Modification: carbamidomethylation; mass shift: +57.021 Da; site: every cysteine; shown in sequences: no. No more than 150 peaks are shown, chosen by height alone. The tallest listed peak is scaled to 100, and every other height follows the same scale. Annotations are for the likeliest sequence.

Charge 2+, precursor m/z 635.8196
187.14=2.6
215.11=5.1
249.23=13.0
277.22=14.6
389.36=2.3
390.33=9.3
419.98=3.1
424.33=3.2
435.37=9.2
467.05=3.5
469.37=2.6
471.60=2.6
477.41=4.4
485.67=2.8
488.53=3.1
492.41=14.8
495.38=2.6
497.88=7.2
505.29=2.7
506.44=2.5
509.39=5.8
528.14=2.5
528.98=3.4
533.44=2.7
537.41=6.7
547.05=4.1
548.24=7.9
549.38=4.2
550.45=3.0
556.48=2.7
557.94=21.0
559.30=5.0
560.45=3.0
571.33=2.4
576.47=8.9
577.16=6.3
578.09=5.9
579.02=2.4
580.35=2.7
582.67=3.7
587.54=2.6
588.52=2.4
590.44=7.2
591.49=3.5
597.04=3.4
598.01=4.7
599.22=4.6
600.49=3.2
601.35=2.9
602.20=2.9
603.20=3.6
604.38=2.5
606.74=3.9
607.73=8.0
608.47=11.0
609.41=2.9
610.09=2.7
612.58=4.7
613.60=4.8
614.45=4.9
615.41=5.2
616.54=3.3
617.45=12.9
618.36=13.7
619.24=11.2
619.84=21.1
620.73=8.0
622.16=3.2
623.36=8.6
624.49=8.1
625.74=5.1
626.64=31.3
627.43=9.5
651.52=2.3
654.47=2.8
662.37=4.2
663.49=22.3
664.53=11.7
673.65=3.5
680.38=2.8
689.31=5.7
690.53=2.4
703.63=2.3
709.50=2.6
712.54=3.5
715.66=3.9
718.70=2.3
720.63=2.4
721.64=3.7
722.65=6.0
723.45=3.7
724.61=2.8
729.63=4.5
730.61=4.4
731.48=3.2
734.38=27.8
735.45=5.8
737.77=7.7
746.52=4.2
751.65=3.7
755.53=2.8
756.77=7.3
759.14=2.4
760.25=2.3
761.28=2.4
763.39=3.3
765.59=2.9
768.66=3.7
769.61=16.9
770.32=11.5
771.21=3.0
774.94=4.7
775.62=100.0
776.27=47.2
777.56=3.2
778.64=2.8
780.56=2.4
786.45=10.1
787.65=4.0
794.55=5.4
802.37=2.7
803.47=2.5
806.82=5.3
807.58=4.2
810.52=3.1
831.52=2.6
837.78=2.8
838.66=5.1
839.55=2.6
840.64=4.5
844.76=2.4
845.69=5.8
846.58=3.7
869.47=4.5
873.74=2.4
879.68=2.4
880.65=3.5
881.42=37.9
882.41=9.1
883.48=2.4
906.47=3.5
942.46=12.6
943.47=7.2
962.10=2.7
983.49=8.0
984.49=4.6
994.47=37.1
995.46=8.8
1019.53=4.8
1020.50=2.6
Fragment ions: a2 249.23, b2 277.22, b3 390.33, a4 509.39, b4 537.41, b5-H2O 590.44, b5-H2O 13C 591.49, b5 608.47, b5 13C 609.41, parent-H2O 2+ 626.64, y7 663.49, y7 13C 664.53, y8 734.38, y8 13C 735.45, b7 794.55, y9 881.42, y9 13C 882.41, y10 994.47, y10 13C 995.46, b10-H2O 1019.53, b10-H2O 13C 1020.50
Possible sequences:
* YLLFADADGASK (0.99)
Mass error: +0.4 ppm
Intensity explained: 27%
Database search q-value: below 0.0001

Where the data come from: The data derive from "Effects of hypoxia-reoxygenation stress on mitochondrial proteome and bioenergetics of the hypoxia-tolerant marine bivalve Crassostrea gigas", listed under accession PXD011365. The biological material was derived from Magallana gigas. Sample details: material: gill mitochondria; extract: phosphoprotein-enriched mitochondrial proteins. Proteins were proteolysed with trypsin. Fragment m/z values are accurate only to about 0.5.